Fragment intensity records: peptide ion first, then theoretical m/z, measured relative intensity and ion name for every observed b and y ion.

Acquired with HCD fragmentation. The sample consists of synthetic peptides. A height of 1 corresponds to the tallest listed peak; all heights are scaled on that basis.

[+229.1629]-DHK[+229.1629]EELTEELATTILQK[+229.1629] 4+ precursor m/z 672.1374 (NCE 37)
785.412, 1.00 b9++
504.334, 0.52 y2
617.418, 0.49 y3
841.954, 0.47 b10++
376.276, 0.39 y1
523.944, 0.34 b9+++
877.472, 0.31 b11++
720.890, 0.22 b8++
605.845, 0.14 b6++
656.369, 0.10 b7++
730.502, 0.09 y4
549.303, 0.08 b5++
480.929, 0.07 b8+++
561.638, 0.07 b10+++
345.197, 0.06 b1
927.996, 0.05 b12++
831.550, 0.04 y5
309.213, 0.03 y3++
484.782, 0.03 b4++
932.598, 0.03 y6
252.671, 0.02 y2++
366.538, 0.02 b5+++
404.233, 0.02 b6+++
437.915, 0.02 b7+++
585.317, 0.02 b11+++

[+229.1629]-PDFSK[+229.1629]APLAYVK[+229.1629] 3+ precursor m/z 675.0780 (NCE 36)
919.581, 1.00 y6
552.826, 0.92 b6++
442.250, 0.83 b2
791.492, 0.83 y10++
376.276, 0.75 y1
693.413, 0.67 b9++
657.895, 0.58 b8++
709.445, 0.58 y4
517.308, 0.50 b5++
638.407, 0.50 y3
674.442, 0.50 y8++
475.344, 0.42 y2
774.945, 0.42 b10++
824.479, 0.25 b11++
990.619, 0.25 y7
601.353, 0.17 b7++
717.958, 0.17 y9++
822.529, 0.17 y5
1104.645, 0.17 b6
589.318, 0.08 b3
676.350, 0.08 b4
849.006, 0.08 y11++
1033.608, 0.08 b5

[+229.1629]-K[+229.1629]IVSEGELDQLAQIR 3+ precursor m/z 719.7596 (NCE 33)
715.419, 1.00 b9++
601.363, 0.87 b7++
400.294, 0.73 b3++
728.441, 0.60 y6
350.760, 0.52 b2++
508.331, 0.48 b5++
779.448, 0.39 b10++
175.119, 0.37 y1
657.905, 0.33 b8++
443.810, 0.30 b4++
294.218, 0.29 b1++
843.468, 0.26 y7
487.299, 0.25 y4
536.842, 0.19 b6++
600.383, 0.17 y5
835.990, 0.13 b11++
956.552, 0.13 y8
416.262, 0.09 y3
871.509, 0.09 b12++
1142.616, 0.09 y10
1358.691, 0.09 y12
288.203, 0.08 y2
700.512, 0.05 b2
799.581, 0.04 b3
935.538, 0.04 b13++
1201.719, 0.04 b7
478.780, 0.03 y8++
1271.659, 0.03 y11
886.613, 0.02 b4
1015.655, 0.02 b5
1072.677, 0.02 b6
1085.595, 0.02 y9
1457.759, 0.02 y13

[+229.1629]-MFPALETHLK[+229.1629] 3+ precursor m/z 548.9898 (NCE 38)
489.360, 1.00 y2
376.276, 0.76 y1
676.369, 0.55 b4
313.713, 0.45 y3++
508.279, 0.44 b2
626.419, 0.25 y3
789.453, 0.21 b5
364.237, 0.19 y4++
918.496, 0.19 b6
361.211, 0.17 b1
727.466, 0.13 y4
1019.543, 0.12 b7
569.345, 0.07 y8++
578.805, 0.06 b8++
856.509, 0.06 y5
485.300, 0.04 y6++
428.758, 0.03 y5++
605.332, 0.03 b3
642.879, 0.03 y9++
635.347, 0.02 b9++
520.819, 0.01 y7++

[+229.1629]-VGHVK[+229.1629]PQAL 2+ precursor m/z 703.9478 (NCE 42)
523.319, 1.00 b3
386.260, 0.71 b2
490.326, 0.66 b5++
622.387, 0.66 b4
329.239, 0.50 b1
785.508, 0.41 y5
602.882, 0.33 b7++
428.250, 0.23 y4
884.577, 0.12 y6
1078.657, 0.11 y8
638.401, 0.08 b8++
538.853, 0.07 b6++
979.645, 0.04 b5
1021.636, 0.04 y7
132.102, 0.03 y1
331.198, 0.02 y3

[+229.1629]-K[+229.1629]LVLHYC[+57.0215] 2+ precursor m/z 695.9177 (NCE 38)
456.836, 1.00 b4++
525.365, 0.87 b5++
179.048, 0.56 y1
799.581, 0.43 b3
912.665, 0.39 b4
342.112, 0.33 y2
587.428, 0.32 b1
700.512, 0.30 b2
479.171, 0.23 y3
606.897, 0.11 b6++
592.255, 0.04 y4
1049.724, 0.03 b5
804.407, 0.02 y6

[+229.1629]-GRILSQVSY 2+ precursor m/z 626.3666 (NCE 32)
442.779, 1.00 b6++
535.830, 0.97 b8++
492.314, 0.88 b7++
269.113, 0.56 y2
884.552, 0.50 b6
182.081, 0.32 y1
983.620, 0.26 b7
378.750, 0.12 b5++
756.493, 0.09 b5
335.234, 0.06 b4++
669.461, 0.06 b4
1070.652, 0.06 b8
368.182, 0.03 y3

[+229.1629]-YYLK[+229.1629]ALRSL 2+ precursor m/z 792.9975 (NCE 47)
393.234, 1.00 b1
556.297, 0.90 b2
669.381, 0.44 b3
513.823, 0.20 b4++
1192.761, 0.16 y8
375.235, 0.14 y3
559.356, 0.11 y5
549.342, 0.08 b5++
916.614, 0.08 y6
488.319, 0.07 y4
1026.639, 0.06 b4
1029.698, 0.05 y7
1210.760, 0.05 b6
605.884, 0.03 b6++

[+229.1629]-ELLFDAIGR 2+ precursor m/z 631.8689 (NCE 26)
416.262, 1.00 y4
847.476, 0.83 b5
918.513, 0.17 b6
359.213, 0.16 b1
175.119, 0.12 y1
904.525, 0.12 y8
585.381, 0.11 b3
1031.597, 0.10 b7
472.297, 0.08 b2
678.357, 0.08 y6
791.441, 0.08 y7
1088.619, 0.08 b8
232.140, 0.03 y2
531.289, 0.03 y5
732.449, 0.03 b4
345.224, 0.02 y3

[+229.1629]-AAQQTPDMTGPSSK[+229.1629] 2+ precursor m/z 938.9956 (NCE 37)
1148.582, 1.00 y9
628.362, 0.94 b4
704.414, 0.74 y5
500.303, 0.71 b3
301.207, 0.65 b1
372.244, 0.65 b2
729.409, 0.61 b5
936.502, 0.54 y7
941.489, 0.49 b7
647.393, 0.47 y4
805.462, 0.46 y6
376.276, 0.43 y1
463.308, 0.25 y2
1249.630, 0.22 y10
1072.529, 0.12 b8
1173.577, 0.11 b9
1230.599, 0.08 b10
1051.529, 0.07 y8
1377.688, 0.07 y11

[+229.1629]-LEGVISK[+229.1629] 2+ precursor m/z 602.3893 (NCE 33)
343.254, 1.00 b1
472.297, 0.92 b2
732.482, 0.82 y5
576.392, 0.80 y3
463.308, 0.76 y2
628.387, 0.72 b4
861.524, 0.68 y6
376.276, 0.49 y1
741.471, 0.47 b5
529.318, 0.43 b3
675.460, 0.15 y4
828.503, 0.14 b6

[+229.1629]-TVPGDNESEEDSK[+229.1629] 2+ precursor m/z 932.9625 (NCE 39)
331.218, 1.00 b1
463.308, 0.75 y2
430.286, 0.68 b2
1435.639, 0.31 y11
699.387, 0.19 b5
376.276, 0.14 y1
578.335, 0.14 y3
1166.537, 0.14 y8
923.452, 0.13 y6
707.377, 0.12 y4
718.323, 0.09 y11++
836.420, 0.06 y5
1402.617, 0.06 b11
942.473, 0.04 b7
1281.564, 0.04 y9
1338.586, 0.04 y10
1052.495, 0.03 y7
584.361, 0.02 b4
813.430, 0.02 b6
1029.505, 0.02 b8
1534.707, 0.02 y12
767.857, 0.01 y12++
1158.548, 0.01 b9
1287.590, 0.01 b10

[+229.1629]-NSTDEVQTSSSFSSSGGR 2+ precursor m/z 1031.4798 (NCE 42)
647.320, 1.00 b4
776.362, 0.82 b5
344.213, 0.55 b1
875.431, 0.33 b6
175.119, 0.31 y1
431.245, 0.23 b2
376.194, 0.16 y4
1003.489, 0.16 b7
1059.470, 0.16 y11
463.226, 0.14 y5
532.293, 0.14 b3
784.358, 0.14 y8
550.258, 0.13 y6
958.422, 0.13 y10
1415.640, 0.13 y14
289.162, 0.12 y3
871.390, 0.12 y9
1187.529, 0.11 y12
1286.597, 0.11 y13
232.140, 0.06 y2
697.326, 0.06 y7
1104.537, 0.03 b8

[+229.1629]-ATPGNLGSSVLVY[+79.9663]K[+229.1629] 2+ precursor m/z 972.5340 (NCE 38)
402.255, 1.00 b2
301.207, 0.72 b1
376.276, 0.71 y1
619.305, 0.50 y2
831.458, 0.37 y4
718.374, 0.31 y3
670.372, 0.29 b5
1161.612, 0.19 y8
783.456, 0.16 b6
1014.542, 0.14 b9
1113.610, 0.13 b10
1226.694, 0.13 b11
1542.813, 0.13 y12
1017.558, 0.11 y6
930.526, 0.10 y5
556.329, 0.09 b4
840.478, 0.09 b7
927.510, 0.09 b8
1325.763, 0.09 b12
1104.590, 0.08 y7
1274.696, 0.06 y9
771.910, 0.04 y12++
1388.739, 0.02 y10